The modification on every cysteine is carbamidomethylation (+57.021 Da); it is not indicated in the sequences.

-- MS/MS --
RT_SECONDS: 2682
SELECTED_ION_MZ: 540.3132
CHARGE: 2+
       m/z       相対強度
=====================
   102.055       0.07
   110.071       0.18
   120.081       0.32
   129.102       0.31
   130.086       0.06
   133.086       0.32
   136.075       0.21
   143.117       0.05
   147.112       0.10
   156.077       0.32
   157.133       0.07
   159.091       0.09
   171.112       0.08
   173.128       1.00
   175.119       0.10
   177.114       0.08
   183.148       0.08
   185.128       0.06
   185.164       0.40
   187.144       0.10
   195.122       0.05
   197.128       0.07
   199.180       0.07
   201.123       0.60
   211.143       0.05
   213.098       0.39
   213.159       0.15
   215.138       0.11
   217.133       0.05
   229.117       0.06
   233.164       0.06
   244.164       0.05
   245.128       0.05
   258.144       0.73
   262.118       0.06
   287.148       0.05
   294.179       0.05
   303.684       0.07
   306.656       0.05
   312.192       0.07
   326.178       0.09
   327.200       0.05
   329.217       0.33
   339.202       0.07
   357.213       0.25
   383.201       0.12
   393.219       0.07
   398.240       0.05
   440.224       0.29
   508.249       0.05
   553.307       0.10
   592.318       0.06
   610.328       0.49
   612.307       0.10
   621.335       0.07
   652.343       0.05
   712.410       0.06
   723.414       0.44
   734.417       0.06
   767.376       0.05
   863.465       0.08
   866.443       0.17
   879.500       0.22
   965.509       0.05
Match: SLGVIGLGGLGH
Confidence: 0.99
Modified residues: none | Formula: C48H82N14O14 | Calculated monoisotopic mass: 1078.6135 Da | Explained intensity: 62% | Bonds covered: 10 of 11 | Termini: one end was not made by the enzyme | Order not shown by the fragments: S1-L2
Ion assignments: 156.08 = y1 +H, 213.10 = y2 +G, 326.18 = y3 +L, 383.20 = y4 +G, 440.22 = y5 +G, 553.31 = y6 +L, 610.33 = y7 +G, 723.41 = y8 +I, 879.50 = y10 +GV, 201.12 = b2 +SL, 258.14 = b3 +G, 357.21 = b4 +V, 339.20 = b4-H2O, 173.13 = a2, 329.22 = a4, 143.12 = internal LG-CO, 171.11 = internal LG, 185.16 = internal VI-CO, 213.16 = internal VI, 327.20 = internal GVIG, 110.07 = H immonium

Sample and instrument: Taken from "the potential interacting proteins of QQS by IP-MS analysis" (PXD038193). The sample was taken from Arabidopsis thaliana. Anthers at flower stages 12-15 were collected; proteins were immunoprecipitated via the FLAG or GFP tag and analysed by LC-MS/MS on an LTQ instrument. Recorded for this sample: material: anthers; time: flower stage 12-15; genotype: QQS overexpression (35S:QQS-Flag); extract: anti-FLAG immunoprecipitation. Digestion of the proteins employed trypsin. Fragmentation: HCD; instrument: LTQ.